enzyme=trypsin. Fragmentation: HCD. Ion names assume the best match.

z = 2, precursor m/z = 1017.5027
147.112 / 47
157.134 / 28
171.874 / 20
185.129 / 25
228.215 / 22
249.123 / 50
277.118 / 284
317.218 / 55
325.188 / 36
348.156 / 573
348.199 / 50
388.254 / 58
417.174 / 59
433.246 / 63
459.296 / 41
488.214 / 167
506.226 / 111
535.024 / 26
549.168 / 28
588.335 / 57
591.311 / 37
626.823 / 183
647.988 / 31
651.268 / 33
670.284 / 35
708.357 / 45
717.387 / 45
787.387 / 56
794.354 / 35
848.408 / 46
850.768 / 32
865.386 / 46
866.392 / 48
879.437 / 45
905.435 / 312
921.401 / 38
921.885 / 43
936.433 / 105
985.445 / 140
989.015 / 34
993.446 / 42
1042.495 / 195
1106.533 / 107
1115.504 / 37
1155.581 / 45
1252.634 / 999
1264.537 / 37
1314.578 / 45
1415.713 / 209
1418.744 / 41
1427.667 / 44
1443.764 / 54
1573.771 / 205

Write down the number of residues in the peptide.
Peptide length = 19 residues.

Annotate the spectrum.
147.112 (y1), 317.218 (y3), 388.254 (y4), 459.296 (y5), 588.335 (y6), 717.387 (y7), 848.408 (y8), 905.435 (y9), 1042.495 (y10), 1155.581 (y11), 1252.634 (y12), 626.823 (y12++), 1415.713 (y13), 708.357 (y13++), 1573.771 (y15), 787.387 (y15++), 277.118 (b2), 348.156 (b3), 879.437 (b8), 249.123 (a2), 157.134 (int AI-CO), 185.129 (int AI)

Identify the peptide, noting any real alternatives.
* FEAISAYPIHGMEEAAGIK, probability 99%

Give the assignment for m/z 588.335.
The signal at m/z 588.335 is annotated y6: the last 6 residues (EAAGIK), charge 1+.